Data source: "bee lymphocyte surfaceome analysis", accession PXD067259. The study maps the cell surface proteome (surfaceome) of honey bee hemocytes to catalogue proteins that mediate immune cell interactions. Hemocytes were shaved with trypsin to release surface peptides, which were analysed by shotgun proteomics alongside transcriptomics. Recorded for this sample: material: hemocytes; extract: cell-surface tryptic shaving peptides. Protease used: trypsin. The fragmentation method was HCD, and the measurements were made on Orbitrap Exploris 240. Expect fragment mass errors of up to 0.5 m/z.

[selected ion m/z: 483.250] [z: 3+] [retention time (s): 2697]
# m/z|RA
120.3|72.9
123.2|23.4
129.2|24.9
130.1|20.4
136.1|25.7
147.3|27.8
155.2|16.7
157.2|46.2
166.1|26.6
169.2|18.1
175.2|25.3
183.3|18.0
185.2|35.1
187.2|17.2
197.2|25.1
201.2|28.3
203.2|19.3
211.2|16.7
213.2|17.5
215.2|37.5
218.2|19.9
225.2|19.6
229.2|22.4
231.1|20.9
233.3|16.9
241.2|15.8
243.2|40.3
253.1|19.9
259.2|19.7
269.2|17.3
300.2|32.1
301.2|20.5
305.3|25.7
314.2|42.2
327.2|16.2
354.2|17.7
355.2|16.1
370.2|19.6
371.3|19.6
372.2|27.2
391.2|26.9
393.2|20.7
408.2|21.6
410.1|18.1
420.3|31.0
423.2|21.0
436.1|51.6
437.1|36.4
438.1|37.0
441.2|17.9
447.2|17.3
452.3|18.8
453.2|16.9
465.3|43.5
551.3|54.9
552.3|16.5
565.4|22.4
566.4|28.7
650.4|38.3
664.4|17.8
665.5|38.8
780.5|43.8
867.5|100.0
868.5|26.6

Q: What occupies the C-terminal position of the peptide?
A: Lysine [K].

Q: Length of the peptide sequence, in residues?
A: It contains 13 residues.

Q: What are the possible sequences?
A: LEALEEIVMDSAK
Est. probability: 0.99
Other possibilities: n/a

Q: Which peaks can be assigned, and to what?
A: 129.2: y1-H2O, 147.3: y1, 201.2: y2-NH3, 215.2: a2, 218.2: y2, 225.2: b2-H2O, 243.2: b2, 305.3: y3, 314.2: b3, 420.3: y4, 551.3: y5, 552.3: y5 isotope, 650.4: y6